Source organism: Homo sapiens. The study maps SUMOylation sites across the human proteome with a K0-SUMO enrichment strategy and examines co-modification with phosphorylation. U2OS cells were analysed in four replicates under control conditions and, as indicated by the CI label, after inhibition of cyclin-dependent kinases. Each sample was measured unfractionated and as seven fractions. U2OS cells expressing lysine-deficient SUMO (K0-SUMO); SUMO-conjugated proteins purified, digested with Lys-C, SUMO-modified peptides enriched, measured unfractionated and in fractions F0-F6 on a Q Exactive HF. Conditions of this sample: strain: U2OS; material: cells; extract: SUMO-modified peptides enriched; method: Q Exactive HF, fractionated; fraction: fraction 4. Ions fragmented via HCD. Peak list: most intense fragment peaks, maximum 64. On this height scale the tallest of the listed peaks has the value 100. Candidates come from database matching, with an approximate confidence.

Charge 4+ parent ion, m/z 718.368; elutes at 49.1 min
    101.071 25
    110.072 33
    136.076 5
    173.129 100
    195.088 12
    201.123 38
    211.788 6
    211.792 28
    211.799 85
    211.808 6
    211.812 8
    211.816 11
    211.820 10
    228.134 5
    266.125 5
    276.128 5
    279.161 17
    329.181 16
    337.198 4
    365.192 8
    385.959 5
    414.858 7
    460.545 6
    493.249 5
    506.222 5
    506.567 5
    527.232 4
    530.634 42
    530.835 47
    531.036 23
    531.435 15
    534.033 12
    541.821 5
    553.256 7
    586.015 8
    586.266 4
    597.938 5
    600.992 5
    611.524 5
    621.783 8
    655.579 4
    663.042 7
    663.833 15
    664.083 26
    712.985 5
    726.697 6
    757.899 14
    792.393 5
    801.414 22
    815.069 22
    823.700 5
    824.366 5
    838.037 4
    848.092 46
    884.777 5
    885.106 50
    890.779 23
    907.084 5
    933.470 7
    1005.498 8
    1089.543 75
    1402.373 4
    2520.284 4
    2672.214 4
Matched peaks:
a2: 173.129
y19 2+: 1089.543
y23 3+: 848.092
b2: 201.123
imm(H): 110.072
imm(Q): 101.071
y24 3+: 890.779
y22 3+: 815.069
y13 2+: 801.414
b3: 329.181
y12 2+: 757.899
int(GH): 195.088
int(VAGH): 365.192
y15 2+: 933.470
y19 3+: 726.697
int(QV): 228.134
imm(Y): 136.076
int(AGH): 266.125
Proposed peptide: SLQVAGHPAGSTYSEQDILRQELNTR (probable)
Modifications: none; Monoisotopic mass: 2869.4318 Da; Share of listed intensity explained: 45%; Protein: Autism susceptibility gene 2 protein (AUTS2, Q8WXX7); Location: 476-501; Organism: Homo sapiens; Measured neutral mass: 2869.443 Da